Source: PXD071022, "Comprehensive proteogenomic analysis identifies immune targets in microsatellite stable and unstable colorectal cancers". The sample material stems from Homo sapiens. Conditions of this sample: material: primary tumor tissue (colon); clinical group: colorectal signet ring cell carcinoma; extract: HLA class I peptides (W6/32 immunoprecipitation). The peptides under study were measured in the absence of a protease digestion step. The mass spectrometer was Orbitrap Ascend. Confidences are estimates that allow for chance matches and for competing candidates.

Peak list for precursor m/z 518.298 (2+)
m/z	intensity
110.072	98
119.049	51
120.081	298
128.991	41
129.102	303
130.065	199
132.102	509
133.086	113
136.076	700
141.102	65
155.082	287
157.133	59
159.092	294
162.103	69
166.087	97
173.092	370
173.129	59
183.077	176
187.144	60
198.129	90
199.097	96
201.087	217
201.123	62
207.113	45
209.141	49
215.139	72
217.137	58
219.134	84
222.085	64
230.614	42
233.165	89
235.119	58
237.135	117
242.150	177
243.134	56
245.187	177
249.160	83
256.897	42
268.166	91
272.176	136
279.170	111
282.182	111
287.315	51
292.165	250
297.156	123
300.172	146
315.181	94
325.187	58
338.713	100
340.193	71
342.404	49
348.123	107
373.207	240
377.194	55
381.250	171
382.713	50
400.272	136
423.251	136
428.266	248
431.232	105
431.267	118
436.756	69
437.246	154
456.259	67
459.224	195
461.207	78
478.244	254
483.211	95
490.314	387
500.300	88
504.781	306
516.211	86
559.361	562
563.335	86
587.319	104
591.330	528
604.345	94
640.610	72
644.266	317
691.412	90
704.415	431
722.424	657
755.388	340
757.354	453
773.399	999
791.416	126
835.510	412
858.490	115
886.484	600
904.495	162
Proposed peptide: EALYKWLL - 0.99
PTMs: none
Monoisotopic mass: 1034.5801 Da
Matched intensity: 46%
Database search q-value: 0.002
Protein: Nuclear receptor coactivator 4 (NCOA4, Q13772)
Species: Homo sapiens
Observed mass: 1034.581 Da
Fragment matches: 132.10: y1, 136.08: imm. Y, 159.09: imm. W, 173.09: a2, 183.08: b2-H2O, 201.09: b2, 245.19: y2, 428.27: int KWL, 431.27: y3, 459.22: b4-H2O, 478.24: int YKW, 559.36: y4, 587.32: b5-H2O, 591.33: int LYKW, 722.42: y5, 773.40: b6-H2O, 791.42: b6, 835.51: y6, 886.48: b7-H2O, 904.50: b7